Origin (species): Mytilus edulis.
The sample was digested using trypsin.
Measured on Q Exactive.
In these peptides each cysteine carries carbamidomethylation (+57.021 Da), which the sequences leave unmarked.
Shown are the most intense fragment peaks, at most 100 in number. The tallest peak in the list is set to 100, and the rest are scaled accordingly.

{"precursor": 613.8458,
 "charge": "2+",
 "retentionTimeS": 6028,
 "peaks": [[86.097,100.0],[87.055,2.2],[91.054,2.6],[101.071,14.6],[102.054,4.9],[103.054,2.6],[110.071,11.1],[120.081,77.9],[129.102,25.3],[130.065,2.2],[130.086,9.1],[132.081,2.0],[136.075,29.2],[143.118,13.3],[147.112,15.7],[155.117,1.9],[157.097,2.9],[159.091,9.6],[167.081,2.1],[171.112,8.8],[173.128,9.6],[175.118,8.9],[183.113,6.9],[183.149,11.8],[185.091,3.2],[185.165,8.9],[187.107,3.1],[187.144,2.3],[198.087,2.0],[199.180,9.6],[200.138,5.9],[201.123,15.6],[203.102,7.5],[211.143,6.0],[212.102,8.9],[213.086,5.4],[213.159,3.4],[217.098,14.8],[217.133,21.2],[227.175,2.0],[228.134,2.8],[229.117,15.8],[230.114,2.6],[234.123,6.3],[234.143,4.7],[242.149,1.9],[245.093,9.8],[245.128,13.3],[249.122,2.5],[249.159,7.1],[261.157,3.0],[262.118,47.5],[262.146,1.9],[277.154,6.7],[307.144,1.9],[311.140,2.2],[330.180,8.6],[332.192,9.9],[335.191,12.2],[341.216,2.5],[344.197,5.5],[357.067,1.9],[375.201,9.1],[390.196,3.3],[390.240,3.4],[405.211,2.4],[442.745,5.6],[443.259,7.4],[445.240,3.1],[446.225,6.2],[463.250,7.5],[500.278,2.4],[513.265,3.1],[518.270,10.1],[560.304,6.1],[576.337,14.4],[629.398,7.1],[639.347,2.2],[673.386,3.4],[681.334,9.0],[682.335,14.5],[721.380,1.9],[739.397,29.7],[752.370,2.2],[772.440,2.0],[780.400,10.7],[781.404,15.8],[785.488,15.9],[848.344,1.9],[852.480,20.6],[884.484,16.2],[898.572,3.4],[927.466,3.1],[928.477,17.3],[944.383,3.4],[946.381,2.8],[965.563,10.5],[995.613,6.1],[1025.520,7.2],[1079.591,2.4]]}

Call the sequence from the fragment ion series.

The precursor ion at m/z 613.8458 carries charge 2+, so its neutral mass is 1225.677 Da.

y series, read from the C-terminus, beginning at water plus a proton (19.018):
y1 147.112: +128.094 = K
y2 234.143: +87.031 = S
y3 335.191: +101.048 = T
y4 463.250: +128.059 = Q
y5 576.337: +113.087 = L/I
y6 739.397: +163.060 = Y
y7 852.480: +113.083 = L/I
y8 965.563: +113.083 = L/I
Going from the last y ion to the whole peptide (MH+): 261.12 = a gap (could be F + N, in either order)

b series, N-terminal residue first, counted from a proton (1.007):
b2 262.118: +261.111 = a gap (could be F + N, in either order)
b3 375.201: +113.083 = L/I

These singly charged ions give only part of the sequence: {261.111}LLYLQTSK. Any L could be I.

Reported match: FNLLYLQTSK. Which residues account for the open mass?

261.111: FN, 261.111 by calculation
The whole peptide comes to 1225.671 Da, against 1225.677 measured.

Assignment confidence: 90%
Fragment annotation: 147.112 y1; 234.143 y2; 335.191 y3; 463.250 y4; 576.337 y5; 739.397 y6; 852.480 y7; 965.563 y8; 262.118 b2; 375.201 b3; 129.102 y1-H2O; 130.086 y1-NH3; 445.240 y4-H2O; 446.225 y4-NH3; 721.380 y6-H2O; 245.093 b2-NH3; 234.123 a2; 199.180 internal LL-CO; 200.138 internal NL-CO; 212.102 internal QT-H2O; 227.175 internal LL; 228.134 internal NL; 230.114 internal QT; 242.149 internal LQ; 249.159 internal LY-CO; 277.154 internal LY; 341.216 internal NLL; 390.240 internal LLY; 405.211 internal YLQ; 86.097 imm L/I; 87.055 imm N; 101.071 imm Q; 120.081 imm F; 136.075 imm Y